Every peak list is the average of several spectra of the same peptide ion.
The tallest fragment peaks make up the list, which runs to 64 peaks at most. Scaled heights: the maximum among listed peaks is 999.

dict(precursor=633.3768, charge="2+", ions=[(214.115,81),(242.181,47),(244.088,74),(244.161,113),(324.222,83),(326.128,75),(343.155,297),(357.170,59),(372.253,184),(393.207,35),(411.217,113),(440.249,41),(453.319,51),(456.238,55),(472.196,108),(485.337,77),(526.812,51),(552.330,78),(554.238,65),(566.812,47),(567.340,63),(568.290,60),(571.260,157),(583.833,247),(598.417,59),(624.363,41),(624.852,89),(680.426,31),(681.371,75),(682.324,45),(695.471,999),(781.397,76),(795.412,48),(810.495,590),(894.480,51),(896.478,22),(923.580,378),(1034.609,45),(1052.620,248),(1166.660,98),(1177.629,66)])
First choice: VNELDPLLKPK (high)
PTMs: none
Backbone bonds with an ion: 9 of 10
From protein: Phenylalanine/tyrosine ammonia-lyase (PAL1, Q8VXG7)
Species: Zea mays
Peak labels: b2 214.115; internal LK 242.181; internal NE 244.088; y2 244.161; internal PLL 324.222; b3-NH3 326.128; b3 343.155; internal NEL 357.170; y3 372.253; b4 456.238; internal NELD 472.196; y4 485.337; y9^2 526.812; b5-NH3 554.238; b5 571.260; y10^2 583.833; y5 598.417; p-H2O^2 624.363; p-NH3^2 624.852; y6 695.471; b7 781.397; y7 810.495; b8 894.480; y8 923.580; y9-H2O 1034.609; y9 1052.620; y10 1166.660

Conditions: The sample was taken from Zea mays. Fragmentation technique: CID.